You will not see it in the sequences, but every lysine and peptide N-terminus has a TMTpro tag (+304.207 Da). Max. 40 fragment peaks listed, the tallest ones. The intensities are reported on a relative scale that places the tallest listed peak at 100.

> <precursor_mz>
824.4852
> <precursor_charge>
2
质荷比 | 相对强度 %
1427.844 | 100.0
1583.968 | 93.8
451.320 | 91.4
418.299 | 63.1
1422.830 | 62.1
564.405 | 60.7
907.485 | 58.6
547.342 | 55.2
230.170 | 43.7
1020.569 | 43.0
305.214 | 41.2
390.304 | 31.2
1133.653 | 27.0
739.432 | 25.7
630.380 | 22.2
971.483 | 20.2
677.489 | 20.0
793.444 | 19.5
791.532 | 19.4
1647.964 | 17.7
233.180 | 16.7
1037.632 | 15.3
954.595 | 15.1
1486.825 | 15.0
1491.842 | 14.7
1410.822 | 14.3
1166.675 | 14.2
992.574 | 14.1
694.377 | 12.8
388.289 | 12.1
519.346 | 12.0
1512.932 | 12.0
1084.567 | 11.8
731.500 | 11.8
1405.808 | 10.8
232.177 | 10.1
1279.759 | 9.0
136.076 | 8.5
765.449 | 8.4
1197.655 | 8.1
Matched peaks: y1 = 451.320 | y2 = 564.405 | y3 = 677.489 | y4 = 791.532 | y5 = 954.595 | b1 = 418.299 | b2 = 547.342 | b3 = 694.377 | b5 = 971.483 | b6 = 1084.567 | b7 = 1197.655 | y6-CH4SO = 1037.632 | y7-CH4SO = 1166.675 | b3-CH4SO = 630.380 | b4-CH4SO = 793.444 | b5-CH4SO = 907.485 | b6-CH4SO = 1020.569 | b7-CH4SO = 1133.653 | a1 = 390.304 | a2 = 519.346 | p = 1647.964 | imm. Y = 136.076 | whole tag = 305.214
Call: LEM[+15.9949]YNILK
Match probability: 99%
PTMs: oxidation on M3 | Molecular formula: C63[13C]14H128N12[15N]4O20S | Precursor mass error: -0.3 ppm | Bonds covered: 7 of 7 | Protein match: Threonine--tRNA ligase 1, cytoplasmic (TARS1, P26639) | Protein positions: 58-65 | Species: Homo sapiens | Precursor neutral mass: 1646.956 Da

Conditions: Sample: Homo sapiens. Digest: trypsin. Acquisition was done on Q Exactive HF-X. Where isotope peaks gave a fragment's charge, it was converted to its singly charged m/z.